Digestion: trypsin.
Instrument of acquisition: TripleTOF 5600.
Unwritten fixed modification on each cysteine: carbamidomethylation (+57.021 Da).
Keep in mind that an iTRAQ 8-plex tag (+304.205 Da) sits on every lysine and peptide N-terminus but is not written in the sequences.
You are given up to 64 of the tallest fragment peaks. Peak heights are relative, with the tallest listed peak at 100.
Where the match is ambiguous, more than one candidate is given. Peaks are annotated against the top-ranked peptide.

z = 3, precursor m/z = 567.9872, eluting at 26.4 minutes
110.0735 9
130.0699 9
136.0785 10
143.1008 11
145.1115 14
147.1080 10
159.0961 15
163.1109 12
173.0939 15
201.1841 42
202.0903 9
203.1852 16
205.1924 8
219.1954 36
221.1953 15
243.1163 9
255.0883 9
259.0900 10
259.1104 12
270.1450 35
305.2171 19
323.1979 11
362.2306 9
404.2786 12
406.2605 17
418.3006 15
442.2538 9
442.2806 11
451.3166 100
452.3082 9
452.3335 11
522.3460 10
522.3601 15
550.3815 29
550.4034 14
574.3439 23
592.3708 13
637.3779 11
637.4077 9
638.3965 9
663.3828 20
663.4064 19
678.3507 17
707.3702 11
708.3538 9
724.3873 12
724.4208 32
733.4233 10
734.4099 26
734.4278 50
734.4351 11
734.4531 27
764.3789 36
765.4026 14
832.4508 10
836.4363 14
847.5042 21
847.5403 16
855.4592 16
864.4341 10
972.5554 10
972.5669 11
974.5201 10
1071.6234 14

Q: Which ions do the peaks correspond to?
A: 451.3166 y1 +K, 522.3601 y2 +A, 637.3779 y3 +D, 724.4208 y4 +S, 855.4592 y5 +M, 592.3708 b3 +SLS, 663.4064 b4 +A, 734.4351 b5 +A, 847.5042 b6 +L, 574.3439 b3-H2O

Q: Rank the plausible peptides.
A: SLSAALMSDAK
P(correct): 98%